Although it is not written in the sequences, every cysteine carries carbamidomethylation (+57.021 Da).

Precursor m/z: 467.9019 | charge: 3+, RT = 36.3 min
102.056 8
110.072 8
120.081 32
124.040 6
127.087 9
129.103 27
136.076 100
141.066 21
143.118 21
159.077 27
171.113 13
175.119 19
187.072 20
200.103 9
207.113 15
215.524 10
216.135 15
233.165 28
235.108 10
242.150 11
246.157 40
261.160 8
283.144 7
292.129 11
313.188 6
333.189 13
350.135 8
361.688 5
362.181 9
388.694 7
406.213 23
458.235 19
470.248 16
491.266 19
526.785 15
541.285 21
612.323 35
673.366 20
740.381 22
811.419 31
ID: GEYAGIAQAAHSAR (prob. 99%)
Mods: none; Chemical formula: C59H92N20O20; Monoisotopic mass: 1400.6797 Da; Precursor mass error: +3.0 ppm; Backbone bonds with an ion: 11 of 13; Measured neutral mass: 1400.684 Da; Termini: one end was not made by the enzyme; Order taken from the database: G1-E2, G5-I6
Assignments:
imm E	102.056
imm H	110.072
imm Y	136.076
GI-CO internal	143.118
a2	159.077
GI internal	171.113
y1	175.119
b2	187.072
AQ internal	200.103
YA-CO internal	207.113
YA internal	235.108
AGI internal	242.150
y2	246.157
YAG internal	292.129
IAQ internal	313.188
y3	333.189
b3	350.135
y7-H2O++	361.688
y7-NH3++	362.181
y8++	406.213
y4	470.248
y10++	491.266
y11++	526.785
y5	541.285
y6	612.323
y7	740.381
y8	811.419

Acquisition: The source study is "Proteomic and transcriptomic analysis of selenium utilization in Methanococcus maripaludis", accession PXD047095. The material is from Methanococcus maripaludis. Sample details: strain: JJ (DSM 2067); genome: CP026606; material: cells; medium: McSe medium. Peptides were produced with trypsin as the protease. The spectra come from Q Exactive, and fragmentation was by HCD.